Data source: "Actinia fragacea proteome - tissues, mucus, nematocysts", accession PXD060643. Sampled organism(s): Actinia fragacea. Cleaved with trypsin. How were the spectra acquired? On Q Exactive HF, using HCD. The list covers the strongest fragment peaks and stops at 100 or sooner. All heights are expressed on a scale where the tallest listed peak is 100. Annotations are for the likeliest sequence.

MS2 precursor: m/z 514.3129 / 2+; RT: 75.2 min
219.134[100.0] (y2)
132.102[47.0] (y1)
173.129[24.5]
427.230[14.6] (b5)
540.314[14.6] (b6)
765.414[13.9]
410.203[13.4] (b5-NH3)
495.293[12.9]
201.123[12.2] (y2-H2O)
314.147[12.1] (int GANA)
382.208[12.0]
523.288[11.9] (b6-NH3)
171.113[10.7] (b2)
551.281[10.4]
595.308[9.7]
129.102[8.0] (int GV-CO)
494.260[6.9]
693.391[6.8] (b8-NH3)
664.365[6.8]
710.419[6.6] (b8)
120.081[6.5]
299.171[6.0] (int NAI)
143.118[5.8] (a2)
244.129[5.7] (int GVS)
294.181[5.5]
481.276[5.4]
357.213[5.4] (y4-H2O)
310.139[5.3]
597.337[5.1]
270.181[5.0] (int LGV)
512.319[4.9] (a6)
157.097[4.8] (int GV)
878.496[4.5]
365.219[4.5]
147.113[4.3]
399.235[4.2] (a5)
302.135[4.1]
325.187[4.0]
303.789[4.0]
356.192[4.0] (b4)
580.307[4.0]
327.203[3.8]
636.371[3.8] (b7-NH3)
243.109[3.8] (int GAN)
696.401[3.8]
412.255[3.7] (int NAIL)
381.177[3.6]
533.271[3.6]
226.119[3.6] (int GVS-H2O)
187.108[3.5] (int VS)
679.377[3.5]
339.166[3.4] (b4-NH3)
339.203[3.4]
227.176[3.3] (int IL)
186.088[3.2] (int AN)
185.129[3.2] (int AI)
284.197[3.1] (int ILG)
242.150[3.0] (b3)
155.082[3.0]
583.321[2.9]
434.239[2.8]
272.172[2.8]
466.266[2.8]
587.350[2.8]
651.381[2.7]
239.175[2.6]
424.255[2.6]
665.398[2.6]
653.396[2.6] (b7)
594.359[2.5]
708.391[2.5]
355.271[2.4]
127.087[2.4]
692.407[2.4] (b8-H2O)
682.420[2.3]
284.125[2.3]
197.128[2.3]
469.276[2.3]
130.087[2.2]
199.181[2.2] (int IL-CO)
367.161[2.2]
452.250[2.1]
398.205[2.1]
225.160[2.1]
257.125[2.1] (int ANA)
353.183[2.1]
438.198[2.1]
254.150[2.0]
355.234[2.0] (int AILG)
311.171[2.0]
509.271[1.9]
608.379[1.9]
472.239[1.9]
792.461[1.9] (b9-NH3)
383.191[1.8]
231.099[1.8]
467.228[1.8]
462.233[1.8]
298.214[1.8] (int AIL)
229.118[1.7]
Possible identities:
1. LGANAILGVSL	99%
PTMs: none; Monoisotopic mass: 1026.6073 Da; Precursor error: +3.8 ppm; Share of listed intensity explained: 58%; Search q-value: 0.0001; Order not shown by the fragments: L1-G2